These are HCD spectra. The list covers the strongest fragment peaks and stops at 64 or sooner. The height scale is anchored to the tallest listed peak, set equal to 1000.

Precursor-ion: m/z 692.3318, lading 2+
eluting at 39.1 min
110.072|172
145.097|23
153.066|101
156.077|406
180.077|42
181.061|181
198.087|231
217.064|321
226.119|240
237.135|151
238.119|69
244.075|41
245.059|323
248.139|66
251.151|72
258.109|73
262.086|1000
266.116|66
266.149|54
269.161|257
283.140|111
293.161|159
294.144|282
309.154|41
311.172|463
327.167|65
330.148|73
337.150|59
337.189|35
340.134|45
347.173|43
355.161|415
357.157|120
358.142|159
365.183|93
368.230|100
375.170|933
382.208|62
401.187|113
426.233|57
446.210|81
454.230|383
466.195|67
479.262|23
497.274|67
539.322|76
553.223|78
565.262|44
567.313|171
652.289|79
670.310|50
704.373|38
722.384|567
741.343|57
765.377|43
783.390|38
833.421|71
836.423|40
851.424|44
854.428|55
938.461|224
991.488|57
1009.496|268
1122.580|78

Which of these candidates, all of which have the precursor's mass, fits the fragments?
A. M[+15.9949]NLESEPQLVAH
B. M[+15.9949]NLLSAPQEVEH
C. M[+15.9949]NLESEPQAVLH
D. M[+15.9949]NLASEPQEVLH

D, namely M[+15.9949]NLASEPQEVLH. Matching the b and y ions to the spectrum gives 5 for A, 5 for B, 7 for C and 12 for D.

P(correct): 0.99
Ion assignments:
ion	m/z
Imm-H	110.072
y1+	156.077
b2-CH4SO+	198.087
internal-PQ	226.119
b2-H2O+	244.075
b2-NH3+	245.059
y2-H2O+	251.151
internal-QE	258.109
b2+	262.086
y2+	269.161
b3-CH4SO+	311.172
internal-EPQ-H2O	337.150
a3+	347.173
internal-EPQ	355.161
b3-H2O+	357.157
b3-NH3+	358.142
y3+	368.230
b3+	375.170
b4-CH4SO+	382.208
b4+	446.210
internal-PQEV	454.230
y4-H2O+	479.262
y4+	497.274
internal-PQEVL	567.313
y6-H2O+	704.373
y6+	722.384
y7-H2O+	833.421
y7+	851.424
y8+	938.461
y9-H2O+	991.488
y9+	1009.496
y10+	1122.580